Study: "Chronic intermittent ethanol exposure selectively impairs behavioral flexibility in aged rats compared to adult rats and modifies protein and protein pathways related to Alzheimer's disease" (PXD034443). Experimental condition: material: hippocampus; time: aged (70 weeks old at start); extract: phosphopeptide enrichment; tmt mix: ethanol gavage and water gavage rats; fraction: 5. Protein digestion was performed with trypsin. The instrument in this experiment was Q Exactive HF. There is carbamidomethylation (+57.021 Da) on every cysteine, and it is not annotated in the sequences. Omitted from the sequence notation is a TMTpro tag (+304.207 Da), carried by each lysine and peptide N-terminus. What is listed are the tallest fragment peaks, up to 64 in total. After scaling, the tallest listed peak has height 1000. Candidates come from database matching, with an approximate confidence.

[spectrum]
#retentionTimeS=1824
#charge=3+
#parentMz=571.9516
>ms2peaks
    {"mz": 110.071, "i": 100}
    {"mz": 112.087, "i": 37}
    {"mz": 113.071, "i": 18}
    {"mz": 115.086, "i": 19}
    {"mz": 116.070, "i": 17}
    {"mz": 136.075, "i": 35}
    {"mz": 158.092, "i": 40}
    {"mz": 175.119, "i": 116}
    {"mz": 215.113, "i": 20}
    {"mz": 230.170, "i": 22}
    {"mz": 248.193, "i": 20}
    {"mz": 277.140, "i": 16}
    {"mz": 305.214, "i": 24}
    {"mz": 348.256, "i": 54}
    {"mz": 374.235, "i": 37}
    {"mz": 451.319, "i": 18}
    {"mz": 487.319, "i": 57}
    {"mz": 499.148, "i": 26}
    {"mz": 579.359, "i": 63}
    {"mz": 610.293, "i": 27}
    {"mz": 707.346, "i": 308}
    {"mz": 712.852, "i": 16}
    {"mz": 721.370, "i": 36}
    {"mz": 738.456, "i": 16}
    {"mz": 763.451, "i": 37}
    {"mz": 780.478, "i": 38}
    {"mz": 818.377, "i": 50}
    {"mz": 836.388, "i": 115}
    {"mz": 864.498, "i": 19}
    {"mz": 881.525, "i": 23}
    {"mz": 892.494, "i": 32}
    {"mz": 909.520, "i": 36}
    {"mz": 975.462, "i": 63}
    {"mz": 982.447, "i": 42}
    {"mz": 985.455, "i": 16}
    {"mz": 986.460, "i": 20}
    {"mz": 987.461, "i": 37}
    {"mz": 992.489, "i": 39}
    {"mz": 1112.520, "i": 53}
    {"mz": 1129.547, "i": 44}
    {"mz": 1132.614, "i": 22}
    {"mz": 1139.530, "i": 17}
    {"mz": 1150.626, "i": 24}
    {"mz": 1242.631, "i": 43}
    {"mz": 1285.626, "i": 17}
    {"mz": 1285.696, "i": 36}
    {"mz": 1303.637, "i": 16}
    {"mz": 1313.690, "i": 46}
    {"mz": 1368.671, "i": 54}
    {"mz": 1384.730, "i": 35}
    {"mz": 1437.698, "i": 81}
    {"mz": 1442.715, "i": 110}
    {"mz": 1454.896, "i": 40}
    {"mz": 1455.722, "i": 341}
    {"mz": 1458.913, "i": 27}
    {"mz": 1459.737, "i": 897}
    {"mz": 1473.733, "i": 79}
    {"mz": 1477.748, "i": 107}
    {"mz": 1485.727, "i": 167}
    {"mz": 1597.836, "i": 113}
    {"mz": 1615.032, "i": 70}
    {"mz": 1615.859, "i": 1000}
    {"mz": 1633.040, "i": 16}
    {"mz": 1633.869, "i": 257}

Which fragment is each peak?
175.12 (y1), 277.14 (y5^2+), 610.29 (y6), 707.35 (y7), 836.39 (y8), 992.49 (y9), 1129.55 (y10), 1242.63 (y11), 158.09 (y1-17), 215.11 (y2-17), 818.38 (y8-18), 975.46 (y9-17), 1112.52 (y10-17), 487.32 (b2-98), 780.48 (b4-98), 909.52 (b5-98), 1150.63 (b8-98), 1313.69 (b9-98), 1384.73 (b10-98), 721.37 (b11-98^2+), 110.07 (Imm-H), 112.09 (Imm-R-17), 136.08 (Imm-Y), 305.21 (intact tag)

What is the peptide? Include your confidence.
S[Phospho]IHREPGSYAGR
Confidence in the match: confident, 99%

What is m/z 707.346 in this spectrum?
m/z 707.346 is due to y7, that is, the last 7 residues (PGSYAGR), charge 1+.